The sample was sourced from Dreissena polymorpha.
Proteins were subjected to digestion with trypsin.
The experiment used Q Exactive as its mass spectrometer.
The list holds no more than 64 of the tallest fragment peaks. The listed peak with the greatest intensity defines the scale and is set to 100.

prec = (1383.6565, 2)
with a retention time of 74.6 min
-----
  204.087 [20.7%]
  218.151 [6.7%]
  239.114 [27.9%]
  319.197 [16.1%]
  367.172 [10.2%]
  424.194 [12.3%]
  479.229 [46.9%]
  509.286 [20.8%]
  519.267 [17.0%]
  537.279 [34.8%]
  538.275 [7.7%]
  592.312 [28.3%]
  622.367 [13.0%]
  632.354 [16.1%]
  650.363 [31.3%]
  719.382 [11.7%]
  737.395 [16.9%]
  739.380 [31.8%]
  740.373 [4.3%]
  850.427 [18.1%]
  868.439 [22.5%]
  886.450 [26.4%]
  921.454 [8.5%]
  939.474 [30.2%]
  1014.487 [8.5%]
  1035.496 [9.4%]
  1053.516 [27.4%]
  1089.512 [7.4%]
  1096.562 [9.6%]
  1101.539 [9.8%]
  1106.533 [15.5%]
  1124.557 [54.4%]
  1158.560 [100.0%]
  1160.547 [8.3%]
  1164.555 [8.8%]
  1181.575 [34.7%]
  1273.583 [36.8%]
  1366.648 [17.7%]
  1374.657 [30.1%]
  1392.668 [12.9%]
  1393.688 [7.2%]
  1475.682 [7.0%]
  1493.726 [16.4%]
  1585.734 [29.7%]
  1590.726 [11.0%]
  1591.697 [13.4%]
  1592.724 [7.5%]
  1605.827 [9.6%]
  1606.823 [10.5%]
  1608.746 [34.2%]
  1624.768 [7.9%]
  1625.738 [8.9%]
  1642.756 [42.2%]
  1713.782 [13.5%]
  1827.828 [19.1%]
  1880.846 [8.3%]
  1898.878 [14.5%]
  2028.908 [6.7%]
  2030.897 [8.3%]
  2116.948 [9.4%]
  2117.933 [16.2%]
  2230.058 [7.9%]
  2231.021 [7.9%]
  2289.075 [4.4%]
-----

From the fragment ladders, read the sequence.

The precursor m/z of 1383.6565 at charge 2+ translates to a neutral mass of 2765.298 Da.

y series, reading in from the C-terminus, initial value water plus a proton (19.018):
y2 218.151: +199.133 = a gap (could be A + K, in either order)
y3 319.197: +101.046 = T
y4 479.229: +160.032 = C(+57.02)
y5 592.312: +113.083 = L/I
y6 739.380: +147.068 = F
y7 886.450: +147.070 = F
y9 1101.539: +215.089 = a gap (could be N + T, or Q + S, in either order)
y10 1158.560: +57.021 = G
y11 1273.583: +115.023 = maybe D
y 1585.734: +312.151 = residues left unassigned
y 1642.756: +57.022 = G
y 1713.782: +71.026 = A
y 1827.828: +114.046 = N
y 1898.878: +71.050 = A
y 2116.948: +218.070 = a gap (could be A + M(+15.99), or M + S, in either order)
Spacing between the final y ion and MH+: 649.36 = residues left unassigned

The b ladder begins at 1.007 (a proton) and is read from the N-terminus:
b2 239.114: +238.107 = a gap (could be H + T, in either order)
b 367.172: +128.058 = a gap (could be Q, or A + G, in either order)
b 424.194: +57.022 = G
b 537.279: +113.085 = L/I
b 650.363: +113.084 = L/I
b 737.395: +87.032 = S
b 868.439: +131.044 = M
b 939.474: +71.035 = A
b 1053.516: +114.042 = N
b 1124.557: +71.041 = A
b 1181.575: +57.018 = G
b 1392.668: +211.093 = a gap (could be N + P, in either order)
b 1493.726: +101.058 = T
b 1608.746: +115.020 = maybe D
b 1880.846: +272.100 = residues left unassigned

So far the sequence reads <gap 238.107><gap 128.058>GLLSMANAG<gap 211.093>T<gap 115.020>G<gap 215.089>FFLC(+57.02)T<gap 199.133>, with masses in place of the unread parts. L stands for leucine or isoleucine, which have the same mass.

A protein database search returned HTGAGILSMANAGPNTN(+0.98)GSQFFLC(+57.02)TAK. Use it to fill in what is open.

- HT: calculated 238.107, observed 238.107
- GA: calculated 128.059, observed 128.058
- PN: calculated 211.096, observed 211.093
- N(+0.98): calculated 115.027, observed 115.020
- SQ: calculated 215.091, observed 215.089
- AK: calculated 199.132, observed 199.133
Total: 2765.290 Da calculated, 2765.298 Da from the precursor.

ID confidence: almost certain, 99%
Ions assigned:
y(2)+: 218.151
b(2)+: 239.114
y(3)+: 319.197
b(4)+: 367.172
b(5)+: 424.194
y(4)+: 479.229
a(6)+: 509.286
b(6)-H2O+: 519.267
b(6)+: 537.279
y(5)+: 592.312
a(7)+: 622.367
b(7)-H2O+: 632.354
b(7)+: 650.363
b(8)-H2O+: 719.382
b(8)+: 737.395
y(6)+: 739.380
b(9)-H2O+: 850.427
b(9)+: 868.439
y(7)+: 886.450
b(10)-H2O+: 921.454
b(10)+: 939.474
b(11)-H2O+: 1035.496
b(11)+: 1053.516
a(12)+: 1096.562
y(9)+: 1101.539
b(12)-H2O+: 1106.533
b(12)+: 1124.557
y(10)+: 1158.560
b(13)-NH3+: 1164.555
b(13)+: 1181.575
y(11)+: 1273.583
b(15)+: 1392.668
b(16)+: 1493.726
y(14)+: 1585.734
b(17)-H2O+: 1590.726
b(17)+: 1608.746
y(15)-NH3+: 1625.738
y(15)+: 1642.756
y(16)+: 1713.782
y(17)+: 1827.828
b(20)+: 1880.846
y(18)+: 1898.878
y(20)+: 2116.948